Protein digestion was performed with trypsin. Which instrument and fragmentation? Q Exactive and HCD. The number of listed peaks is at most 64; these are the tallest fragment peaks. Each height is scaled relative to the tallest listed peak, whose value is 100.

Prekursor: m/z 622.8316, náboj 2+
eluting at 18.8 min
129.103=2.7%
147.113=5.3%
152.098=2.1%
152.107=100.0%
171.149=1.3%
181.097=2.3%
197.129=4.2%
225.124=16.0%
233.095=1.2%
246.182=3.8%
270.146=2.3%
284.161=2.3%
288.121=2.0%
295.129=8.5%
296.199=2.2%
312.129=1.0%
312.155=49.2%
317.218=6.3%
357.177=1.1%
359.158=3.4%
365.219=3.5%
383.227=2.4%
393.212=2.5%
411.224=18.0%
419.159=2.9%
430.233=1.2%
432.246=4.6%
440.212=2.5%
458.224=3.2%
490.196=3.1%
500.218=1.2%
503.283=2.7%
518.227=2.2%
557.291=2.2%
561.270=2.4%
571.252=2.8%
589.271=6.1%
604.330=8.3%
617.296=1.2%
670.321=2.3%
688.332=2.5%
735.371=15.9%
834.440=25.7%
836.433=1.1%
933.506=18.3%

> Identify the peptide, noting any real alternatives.
* DK(+68.03)VVMTADAVK, probability 0.90

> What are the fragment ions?
y1 147.113; y2 246.182; y3 317.218; y4 432.246; y5 503.283; y6 604.330; y7 735.371; y8 834.440; y9 933.506; b2 312.155; b3 411.224; y1-18 129.103; b2-17 295.129; b3-18 393.212; a2 284.161; a3 383.227; int. MT 233.095; int. TAD 288.121; int. K(+68.03)V 296.199; int. ADAV 357.177; int. TADA 359.158; int. MTAD 419.159

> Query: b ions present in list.
b2 and b3.